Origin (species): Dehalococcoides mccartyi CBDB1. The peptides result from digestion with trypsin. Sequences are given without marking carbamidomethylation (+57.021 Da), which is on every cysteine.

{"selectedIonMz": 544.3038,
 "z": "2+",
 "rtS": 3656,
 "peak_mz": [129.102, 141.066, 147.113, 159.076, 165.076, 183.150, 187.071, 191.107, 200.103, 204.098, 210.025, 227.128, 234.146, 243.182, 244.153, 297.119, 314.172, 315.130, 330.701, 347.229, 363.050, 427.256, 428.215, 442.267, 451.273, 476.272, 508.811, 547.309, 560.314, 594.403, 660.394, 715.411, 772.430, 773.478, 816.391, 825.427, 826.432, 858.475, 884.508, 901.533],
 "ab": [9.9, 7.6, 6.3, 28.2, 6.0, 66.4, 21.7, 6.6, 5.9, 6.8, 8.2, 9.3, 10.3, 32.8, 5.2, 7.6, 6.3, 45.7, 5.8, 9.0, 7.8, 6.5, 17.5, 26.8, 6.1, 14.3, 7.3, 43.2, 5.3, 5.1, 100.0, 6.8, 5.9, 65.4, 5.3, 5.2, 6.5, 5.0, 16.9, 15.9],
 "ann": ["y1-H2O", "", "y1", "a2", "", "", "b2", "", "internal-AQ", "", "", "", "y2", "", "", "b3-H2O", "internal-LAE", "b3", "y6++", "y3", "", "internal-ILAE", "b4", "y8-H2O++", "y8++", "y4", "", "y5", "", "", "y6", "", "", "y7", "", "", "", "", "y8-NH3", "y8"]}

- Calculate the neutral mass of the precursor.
  Taking the proton mass 1.00728 off the m/z and then multiplying by 2 gives 1086.593 Da.

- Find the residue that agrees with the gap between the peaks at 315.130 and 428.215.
  Taking the difference yields 113.085, in agreement with leucine or isoleucine (L/I), residue mass 113.084.

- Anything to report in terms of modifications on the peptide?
  None.

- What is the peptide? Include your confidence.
  DAQILAEISK
Confidence in the match: 99%

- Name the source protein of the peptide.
  Pyridoxal 5'-phosphate synthase subunit PdxS (pdxS, Q3ZZB8), residues 259 to 268.